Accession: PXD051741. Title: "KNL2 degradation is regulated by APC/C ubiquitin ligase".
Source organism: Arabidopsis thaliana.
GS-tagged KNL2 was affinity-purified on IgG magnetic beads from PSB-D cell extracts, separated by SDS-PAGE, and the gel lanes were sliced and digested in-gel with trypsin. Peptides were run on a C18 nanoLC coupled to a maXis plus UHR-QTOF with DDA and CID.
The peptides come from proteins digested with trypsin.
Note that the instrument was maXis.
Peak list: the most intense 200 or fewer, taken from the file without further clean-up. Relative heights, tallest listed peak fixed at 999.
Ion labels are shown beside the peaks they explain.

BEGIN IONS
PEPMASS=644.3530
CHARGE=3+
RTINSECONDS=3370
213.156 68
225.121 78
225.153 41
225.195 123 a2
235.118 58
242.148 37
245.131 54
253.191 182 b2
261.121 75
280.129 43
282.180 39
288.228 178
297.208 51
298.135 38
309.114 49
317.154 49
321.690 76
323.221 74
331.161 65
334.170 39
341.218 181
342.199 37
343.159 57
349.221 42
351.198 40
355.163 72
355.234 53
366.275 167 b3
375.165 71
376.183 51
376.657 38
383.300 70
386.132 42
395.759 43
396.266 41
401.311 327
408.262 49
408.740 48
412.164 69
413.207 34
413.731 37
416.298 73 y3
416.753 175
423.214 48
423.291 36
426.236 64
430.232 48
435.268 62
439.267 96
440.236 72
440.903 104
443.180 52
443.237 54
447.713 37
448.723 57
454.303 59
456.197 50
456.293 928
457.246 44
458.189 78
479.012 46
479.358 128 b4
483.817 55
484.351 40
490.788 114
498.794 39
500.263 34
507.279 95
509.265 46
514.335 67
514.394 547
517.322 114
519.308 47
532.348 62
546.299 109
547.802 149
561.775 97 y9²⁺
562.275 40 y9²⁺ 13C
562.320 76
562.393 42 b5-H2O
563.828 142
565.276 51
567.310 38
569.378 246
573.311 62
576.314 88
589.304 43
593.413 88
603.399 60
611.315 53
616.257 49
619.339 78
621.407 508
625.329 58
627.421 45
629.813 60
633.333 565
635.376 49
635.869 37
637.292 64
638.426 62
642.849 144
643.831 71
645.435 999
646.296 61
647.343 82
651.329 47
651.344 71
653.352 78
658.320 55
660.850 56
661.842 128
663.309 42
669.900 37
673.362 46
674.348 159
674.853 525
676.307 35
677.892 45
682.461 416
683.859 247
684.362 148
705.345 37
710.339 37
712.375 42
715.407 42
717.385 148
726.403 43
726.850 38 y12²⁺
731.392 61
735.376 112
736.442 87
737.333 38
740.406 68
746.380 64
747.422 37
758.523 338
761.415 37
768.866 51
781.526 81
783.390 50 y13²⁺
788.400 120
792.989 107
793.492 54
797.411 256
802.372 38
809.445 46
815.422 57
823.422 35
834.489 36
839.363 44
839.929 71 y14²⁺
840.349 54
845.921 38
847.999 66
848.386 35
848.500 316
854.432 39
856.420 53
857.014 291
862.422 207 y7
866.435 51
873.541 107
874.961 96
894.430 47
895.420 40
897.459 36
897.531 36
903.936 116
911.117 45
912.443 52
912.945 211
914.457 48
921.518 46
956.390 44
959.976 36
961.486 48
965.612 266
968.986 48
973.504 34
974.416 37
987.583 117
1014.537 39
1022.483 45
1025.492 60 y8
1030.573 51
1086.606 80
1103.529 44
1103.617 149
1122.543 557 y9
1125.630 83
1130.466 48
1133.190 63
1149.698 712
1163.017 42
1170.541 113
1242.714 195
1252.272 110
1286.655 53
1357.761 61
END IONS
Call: [+26.0157]-LLIITTQPYTDDDIRK
Estimated confidence: 0.40
Precursor neutral mass: 1930.037 Da